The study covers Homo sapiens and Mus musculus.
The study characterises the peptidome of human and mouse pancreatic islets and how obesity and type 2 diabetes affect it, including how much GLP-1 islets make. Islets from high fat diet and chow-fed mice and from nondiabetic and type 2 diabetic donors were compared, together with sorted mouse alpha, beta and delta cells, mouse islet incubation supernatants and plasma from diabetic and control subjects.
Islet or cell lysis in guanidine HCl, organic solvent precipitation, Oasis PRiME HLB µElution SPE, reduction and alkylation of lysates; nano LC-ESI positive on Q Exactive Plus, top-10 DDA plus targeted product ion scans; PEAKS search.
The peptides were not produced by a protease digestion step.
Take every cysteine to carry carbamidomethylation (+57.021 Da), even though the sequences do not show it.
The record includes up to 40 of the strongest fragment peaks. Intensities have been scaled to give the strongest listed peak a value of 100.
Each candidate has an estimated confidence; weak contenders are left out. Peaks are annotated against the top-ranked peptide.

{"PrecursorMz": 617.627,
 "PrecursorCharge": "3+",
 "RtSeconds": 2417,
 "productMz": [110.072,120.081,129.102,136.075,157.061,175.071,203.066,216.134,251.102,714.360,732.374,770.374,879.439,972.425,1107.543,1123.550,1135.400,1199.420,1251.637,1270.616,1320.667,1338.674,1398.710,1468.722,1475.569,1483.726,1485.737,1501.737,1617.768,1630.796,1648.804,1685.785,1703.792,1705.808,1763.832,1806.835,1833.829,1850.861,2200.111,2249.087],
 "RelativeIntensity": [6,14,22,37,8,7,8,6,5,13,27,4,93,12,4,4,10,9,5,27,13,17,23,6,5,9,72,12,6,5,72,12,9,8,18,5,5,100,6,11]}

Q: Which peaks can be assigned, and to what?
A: 879.439 y7, 1107.543 y9, 1270.616 y10, 1398.710 y11, 1485.737 y12, 1648.804 y13, 1763.832 y14, 203.066 b2, 972.425 b8, 1685.785 b14, 1468.722 y12-NH3, 1630.796 y13-H2O, 175.071 a2, 1850.861 prec, 216.134 int. SK, 251.102 int. YS, 120.081 imm. F, 136.075 imm. Y

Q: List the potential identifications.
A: SDYSKYLDSRRAQDF
Match confidence: firm, 99%
Runners-up: none close

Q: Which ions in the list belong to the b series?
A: b2, b8 and b14.

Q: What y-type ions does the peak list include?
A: y7, y9, y10, y11, y12, y13 and y14.

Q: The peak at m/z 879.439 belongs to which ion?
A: Ion: y7. m/z: 879.439. Corresponds to the last 7 residues (SRRAQDF), charge 1+.

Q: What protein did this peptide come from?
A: Pro-glucagon (GCG, P01275, Homo sapiens), residues 60 to 74; the same sequence is also encoded elsewhere (other genes: 1).